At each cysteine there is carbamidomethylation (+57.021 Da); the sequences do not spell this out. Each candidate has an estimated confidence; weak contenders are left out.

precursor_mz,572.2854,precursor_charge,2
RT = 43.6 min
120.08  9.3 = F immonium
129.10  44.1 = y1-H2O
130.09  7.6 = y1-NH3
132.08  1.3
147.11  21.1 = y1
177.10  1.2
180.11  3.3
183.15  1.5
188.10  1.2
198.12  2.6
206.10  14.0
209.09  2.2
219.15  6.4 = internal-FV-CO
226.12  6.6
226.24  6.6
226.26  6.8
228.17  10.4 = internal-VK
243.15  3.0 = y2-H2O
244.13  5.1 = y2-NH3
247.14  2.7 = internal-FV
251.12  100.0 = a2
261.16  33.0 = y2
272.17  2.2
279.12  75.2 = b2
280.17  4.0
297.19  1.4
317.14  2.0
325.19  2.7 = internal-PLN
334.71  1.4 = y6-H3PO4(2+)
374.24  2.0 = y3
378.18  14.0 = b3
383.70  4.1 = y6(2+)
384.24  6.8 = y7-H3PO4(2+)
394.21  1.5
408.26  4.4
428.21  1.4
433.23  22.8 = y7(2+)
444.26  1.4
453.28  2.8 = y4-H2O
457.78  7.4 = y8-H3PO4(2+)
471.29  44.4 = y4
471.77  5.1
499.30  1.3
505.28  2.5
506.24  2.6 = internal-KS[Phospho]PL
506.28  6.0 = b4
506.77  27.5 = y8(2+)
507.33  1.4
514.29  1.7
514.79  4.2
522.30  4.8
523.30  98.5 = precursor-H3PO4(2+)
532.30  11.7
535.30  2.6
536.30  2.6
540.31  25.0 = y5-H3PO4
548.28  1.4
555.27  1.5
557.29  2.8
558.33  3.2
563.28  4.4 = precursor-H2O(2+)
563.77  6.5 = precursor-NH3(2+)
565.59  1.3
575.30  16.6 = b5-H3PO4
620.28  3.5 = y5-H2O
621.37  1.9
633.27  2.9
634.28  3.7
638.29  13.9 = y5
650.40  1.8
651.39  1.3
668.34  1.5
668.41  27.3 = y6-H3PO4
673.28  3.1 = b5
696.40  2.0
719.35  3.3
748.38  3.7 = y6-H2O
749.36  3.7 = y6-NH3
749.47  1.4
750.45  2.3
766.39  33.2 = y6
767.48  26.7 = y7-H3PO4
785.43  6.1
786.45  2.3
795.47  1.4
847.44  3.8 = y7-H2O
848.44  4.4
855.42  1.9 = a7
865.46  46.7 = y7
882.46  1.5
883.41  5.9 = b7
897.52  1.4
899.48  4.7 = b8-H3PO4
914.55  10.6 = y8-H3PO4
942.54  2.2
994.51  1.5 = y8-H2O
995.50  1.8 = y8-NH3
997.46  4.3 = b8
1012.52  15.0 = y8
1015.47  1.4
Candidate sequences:
  MFVKS[Phospho]PLNK, probability 0.99
Precursor mass error: +0.3 ppm; Cleavages seen: 8 of 8; Measured neutral mass: 1142.556 Da; Order not shown by the fragments: none

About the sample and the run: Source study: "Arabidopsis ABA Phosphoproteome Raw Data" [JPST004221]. The biological source of the sample is Arabidopsis thaliana. The sample: strain: Col-0; genotype: wild type; material: shoot; treatment: abscisic acid (ABA); dose: 50 µM; time: 90 min; extract: phosphopeptide enrichment (HAMMOC). Protease: trypsin. Instrument and fragmentation method: Q Exactive, HCD.